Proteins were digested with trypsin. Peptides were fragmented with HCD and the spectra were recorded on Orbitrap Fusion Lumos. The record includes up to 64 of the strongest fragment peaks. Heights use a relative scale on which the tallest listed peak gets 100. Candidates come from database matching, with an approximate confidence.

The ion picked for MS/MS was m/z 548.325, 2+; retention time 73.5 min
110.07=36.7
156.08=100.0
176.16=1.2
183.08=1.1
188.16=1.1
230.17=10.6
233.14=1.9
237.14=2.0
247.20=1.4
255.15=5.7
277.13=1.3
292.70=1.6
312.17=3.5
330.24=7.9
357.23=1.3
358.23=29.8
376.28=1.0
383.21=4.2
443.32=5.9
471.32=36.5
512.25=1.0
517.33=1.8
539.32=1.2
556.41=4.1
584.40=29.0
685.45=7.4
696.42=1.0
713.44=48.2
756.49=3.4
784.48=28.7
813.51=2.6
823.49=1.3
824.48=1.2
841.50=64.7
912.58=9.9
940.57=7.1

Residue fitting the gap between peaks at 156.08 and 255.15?
Difference 99.07, in line with valine (V) (residue mass 99.07).

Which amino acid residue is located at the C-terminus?
Residue: histidine (H).

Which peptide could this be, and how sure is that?
[+229.1629]-QLLEAGVH, 99%

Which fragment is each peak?
110.07 → Imm-H
156.08 → y_1
230.17 → cleaved tag
237.14 → y_2-H2O
255.15 → y_2
312.17 → y_3
330.24 → a_1
358.23 → b_1
383.21 → y_4
443.32 → a_2
471.32 → b_2
512.25 → y_5
539.32 → parent-H2O^2+
556.41 → a_3
584.40 → b_3
685.45 → a_4
696.42 → b_4-NH3
713.44 → b_4
756.49 → a_5
784.48 → b_5
813.51 → a_6
823.49 → b_6-H2O
824.48 → b_6-NH3
841.50 → b_6
912.58 → a_7
940.57 → b_7

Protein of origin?
Small ribosomal subunit protein uS2 (rpsB, B8FRG5), residues 8 to 15.

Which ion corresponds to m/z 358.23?
m/z 358.23: b_1, the first residue (Q), charge 1+.

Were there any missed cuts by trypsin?
None.

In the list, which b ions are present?
b1, b2, b3, b4, b5, b6 and b7.